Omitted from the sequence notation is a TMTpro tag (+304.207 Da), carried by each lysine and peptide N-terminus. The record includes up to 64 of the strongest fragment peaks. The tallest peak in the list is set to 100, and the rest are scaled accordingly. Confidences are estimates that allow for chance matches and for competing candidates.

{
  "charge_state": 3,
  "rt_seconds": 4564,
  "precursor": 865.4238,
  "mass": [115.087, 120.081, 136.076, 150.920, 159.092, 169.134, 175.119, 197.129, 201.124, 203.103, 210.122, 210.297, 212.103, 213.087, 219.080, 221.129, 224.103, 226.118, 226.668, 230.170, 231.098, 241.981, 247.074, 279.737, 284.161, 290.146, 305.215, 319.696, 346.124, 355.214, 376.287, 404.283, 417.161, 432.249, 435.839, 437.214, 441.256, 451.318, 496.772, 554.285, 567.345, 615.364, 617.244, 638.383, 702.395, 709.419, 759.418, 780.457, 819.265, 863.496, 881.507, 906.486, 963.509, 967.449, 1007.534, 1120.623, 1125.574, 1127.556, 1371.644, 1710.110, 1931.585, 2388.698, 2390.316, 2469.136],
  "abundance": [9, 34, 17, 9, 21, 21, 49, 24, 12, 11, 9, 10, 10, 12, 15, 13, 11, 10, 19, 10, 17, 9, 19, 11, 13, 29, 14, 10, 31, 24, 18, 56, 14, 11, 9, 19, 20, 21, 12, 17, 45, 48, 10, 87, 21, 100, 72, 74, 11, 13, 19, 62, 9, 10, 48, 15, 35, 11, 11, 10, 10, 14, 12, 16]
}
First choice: VYAAATEDMDCLTFGSPVLMR
Confidence: 99%
Elemental formula: C107[13C]7H181N25[15N]2O35S3
Calculated monoisotopic mass: 2593.2551 Da
Mass error: -2.1 ppm
Bond coverage: 15 of 20
Protein: Flap endonuclease 1 (FEN1, P39748)
Residues: 172-192
Organism: Homo sapiens
Order not fixed by the main ion series: E7-D8, M9-D10, P17-M20
Assignments: 120.081 -> Imm-F, 136.076 -> Imm-Y, 169.134 -> internal PV-CO, 175.119 -> y1, 197.129 -> internal PV, 203.103 -> internal TE-CO, 213.087 -> internal TE-H2O, 219.080 -> internal DM-CO, 231.098 -> internal TE, 247.074 -> internal DM, 284.161 -> internal SPV, 305.215 -> tag ion, 346.124 -> internal TED, 376.287 -> a1, 404.283 -> b1, 417.161 -> internal ATED, 441.256 -> internal PVLM, 567.345 -> b2, 615.364 -> y5, 638.383 -> b3, 702.395 -> y6, 709.419 -> b4, 759.418 -> y7, 780.457 -> b5, 863.496 -> b6-H2O, 881.507 -> b6, 906.486 -> y8, 1007.534 -> y9, 1120.623 -> y10, 1125.574 -> b8, 1371.644 -> b10

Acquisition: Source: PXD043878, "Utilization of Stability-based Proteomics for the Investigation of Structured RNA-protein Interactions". The analysed material came from Homo sapiens. The sample: strain: LNCaP; material: nuclear lysate. Digestion: trypsin. Fragmentation was carried out by HCD, with Orbitrap Exploris 480 as the instrument.